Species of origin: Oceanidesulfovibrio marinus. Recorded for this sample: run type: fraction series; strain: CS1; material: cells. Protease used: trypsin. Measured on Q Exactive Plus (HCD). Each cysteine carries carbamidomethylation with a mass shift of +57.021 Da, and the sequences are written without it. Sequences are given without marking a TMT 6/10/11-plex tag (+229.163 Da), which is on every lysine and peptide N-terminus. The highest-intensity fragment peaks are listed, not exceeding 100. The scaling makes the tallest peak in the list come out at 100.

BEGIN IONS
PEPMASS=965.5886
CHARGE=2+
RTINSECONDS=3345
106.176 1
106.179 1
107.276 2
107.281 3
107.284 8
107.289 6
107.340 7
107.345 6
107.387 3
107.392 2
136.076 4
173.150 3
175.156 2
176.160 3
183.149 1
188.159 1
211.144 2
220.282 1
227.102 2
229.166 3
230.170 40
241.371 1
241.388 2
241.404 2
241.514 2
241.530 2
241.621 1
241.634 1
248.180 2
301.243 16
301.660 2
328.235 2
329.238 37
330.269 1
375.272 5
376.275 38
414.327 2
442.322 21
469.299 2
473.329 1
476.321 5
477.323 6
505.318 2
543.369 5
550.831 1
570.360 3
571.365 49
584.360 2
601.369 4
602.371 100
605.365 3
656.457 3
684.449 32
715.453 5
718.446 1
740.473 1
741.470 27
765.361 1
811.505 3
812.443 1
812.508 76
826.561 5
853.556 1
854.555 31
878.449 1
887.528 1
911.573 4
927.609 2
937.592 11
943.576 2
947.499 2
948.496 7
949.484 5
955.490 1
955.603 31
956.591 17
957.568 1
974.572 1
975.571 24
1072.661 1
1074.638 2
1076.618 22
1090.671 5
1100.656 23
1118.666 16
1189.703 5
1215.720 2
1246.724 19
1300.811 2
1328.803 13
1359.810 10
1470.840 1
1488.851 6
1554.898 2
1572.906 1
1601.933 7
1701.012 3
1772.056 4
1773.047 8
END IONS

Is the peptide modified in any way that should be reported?
No reportable modification.

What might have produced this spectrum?
VLELGLTYPLPEK (almost certain)

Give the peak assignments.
{"136.076": "imm Y", "183.149": "internal-PL-CO", "211.144": "internal-PL", "227.102": "internal-PE", "230.170": "whole tag", "301.243": "a1", "329.238": "b1", "376.275": "y1", "414.327": "a2", "442.322": "b2", "505.318": "y2", "543.369": "a3", "571.365": "b3", "584.360": "y3-H2O", "602.371": "y3", "656.457": "a4", "684.449": "b4", "715.453": "y4", "741.470": "b5", "812.508": "y5", "826.561": "a6", "854.555": "b6", "927.609": "a7", "937.592": "b7-H2O", "955.603": "b7", "957.568": "y6-H2O", "975.571": "y6", "1076.618": "y7", "1090.671": "a8", "1100.656": "b8-H2O", "1118.666": "b8", "1189.703": "y8", "1215.720": "b9", "1246.724": "y9", "1300.811": "a10", "1328.803": "b10", "1359.810": "y10", "1470.840": "y11-H2O", "1488.851": "y11", "1554.898": "b12", "1601.933": "y12"}

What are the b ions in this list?
b1, b2, b3, b4, b5, b6, b7, b8, b9, b10 and b12.